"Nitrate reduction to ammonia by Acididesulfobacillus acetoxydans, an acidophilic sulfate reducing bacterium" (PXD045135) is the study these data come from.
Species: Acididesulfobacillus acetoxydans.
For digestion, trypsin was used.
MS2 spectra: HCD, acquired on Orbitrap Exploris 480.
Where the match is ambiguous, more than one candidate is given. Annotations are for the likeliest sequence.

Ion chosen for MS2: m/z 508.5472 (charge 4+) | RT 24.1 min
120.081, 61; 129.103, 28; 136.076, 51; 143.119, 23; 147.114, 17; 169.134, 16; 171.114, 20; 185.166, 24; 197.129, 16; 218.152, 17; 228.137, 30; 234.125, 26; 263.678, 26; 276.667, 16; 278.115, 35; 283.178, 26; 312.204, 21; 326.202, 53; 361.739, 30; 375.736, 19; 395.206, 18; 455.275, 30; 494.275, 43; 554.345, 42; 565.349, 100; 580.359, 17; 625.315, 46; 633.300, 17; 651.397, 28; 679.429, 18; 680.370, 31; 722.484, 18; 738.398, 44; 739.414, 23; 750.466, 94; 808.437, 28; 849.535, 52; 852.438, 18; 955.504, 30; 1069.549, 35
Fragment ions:
| m/z | ion |
|---|---|
| 120.081 | imm(F) |
| 129.103 | y1-H2O+ |
| 143.119 | a2+ |
| 147.114 | y1+ |
| 169.134 | VP-CO internal |
| 171.114 | b2+ |
| 197.129 | VP internal |
| 218.152 | y2+ |
| 228.137 | IN internal |
| 283.178 | y5++ |
| 326.202 | b6++ |
| 375.736 | b7++ |
| 455.275 | b4+ |
| 554.345 | b5+ |
| 565.349 | y5+ |
| 651.397 | b6+ |
| 680.370 | y6+ |
| 739.414 | y13++ |
| 750.466 | b7+ |
| 808.437 | y7+ |
| 849.535 | b8+ |
| 955.504 | y8+ |
| 1069.549 | y9+ |
Match: VAQRVPVVINFQDPHLAK [99%]
Mods: none; Chemical formula: C93H151N27O24; Matched intensity: 64%; Cleavages seen: 13 of 17; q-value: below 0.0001; Measured neutral mass: 2030.160 Da; Residues the ladder does not order: V1-A2, Q3-R4, P14-L16
Likely co-fragmented peptide: YNLMVGYR/2 at m/z 508.26, with b2+ 278.115, y3+ 395.206, y4+ 494.275, y5+ 625.315, y6+ 738.398